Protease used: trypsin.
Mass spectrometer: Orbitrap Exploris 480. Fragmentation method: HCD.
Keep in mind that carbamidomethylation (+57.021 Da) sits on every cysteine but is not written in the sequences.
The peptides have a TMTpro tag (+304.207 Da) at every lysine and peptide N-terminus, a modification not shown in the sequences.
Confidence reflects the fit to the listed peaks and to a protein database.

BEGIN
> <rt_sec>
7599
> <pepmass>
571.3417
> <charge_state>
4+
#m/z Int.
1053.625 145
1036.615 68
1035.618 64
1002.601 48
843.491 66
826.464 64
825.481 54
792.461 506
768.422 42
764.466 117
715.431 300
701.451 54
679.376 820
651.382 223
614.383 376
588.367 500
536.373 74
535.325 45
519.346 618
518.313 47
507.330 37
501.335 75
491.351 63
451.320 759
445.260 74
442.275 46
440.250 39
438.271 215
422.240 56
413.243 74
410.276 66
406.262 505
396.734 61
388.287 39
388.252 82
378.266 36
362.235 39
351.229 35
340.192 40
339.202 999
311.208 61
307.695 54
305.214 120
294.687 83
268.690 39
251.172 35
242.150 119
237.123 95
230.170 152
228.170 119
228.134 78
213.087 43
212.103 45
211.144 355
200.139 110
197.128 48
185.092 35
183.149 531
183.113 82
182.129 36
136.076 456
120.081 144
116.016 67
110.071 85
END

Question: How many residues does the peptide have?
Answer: The peptide has 14 residues.

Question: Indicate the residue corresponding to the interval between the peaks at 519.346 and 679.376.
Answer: That is a gap of 160.030, so it matches cysteine (C) with carbamidomethylation (residue mass 160.031).

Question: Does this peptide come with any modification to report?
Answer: The answer is no.

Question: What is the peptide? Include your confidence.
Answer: TLCLPLQVPLQTYK
Certainty: 99%

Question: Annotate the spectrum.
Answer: immonium Y at 136.076; int. LP-CO at 183.149; int. VP at 197.128; int. QV-CO at 200.139; int. LP at 211.144; int. QV at 228.134; int. LQ at 242.150; intact tag at 305.214; y2++ at 307.695; int. PLQ at 339.202; a1 at 378.266; b1 at 406.262; y4-H2O++ at 413.243; int. PLQV at 438.271; int. PLQT at 440.250; y1 at 451.320; a2 at 491.351; b2-H2O at 501.335; y6-H2O++ at 518.313; b2 at 519.346; int. PLQVP at 535.325; y2 at 614.383; a3 at 651.382; b3 at 679.376; y3 at 715.431; a4 at 764.466; b4 at 792.461; y4-H2O at 825.481; y4-NH3 at 826.464; y4 at 843.491; b6 at 1002.601; y6-H2O at 1035.618; y6-H2O isotope at 1036.615; y6 at 1053.625

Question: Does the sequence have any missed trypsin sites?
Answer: The peptide contains none.

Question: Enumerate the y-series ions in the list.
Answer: y1, y2, y3, y4 and y6.

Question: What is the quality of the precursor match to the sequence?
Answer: Theoretical m/z 571.3414; mass error +0.5 ppm.

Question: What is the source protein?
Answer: Popeye domain-containing protein 2 (POPDC2, Q9HBU9), residues 114 to 127.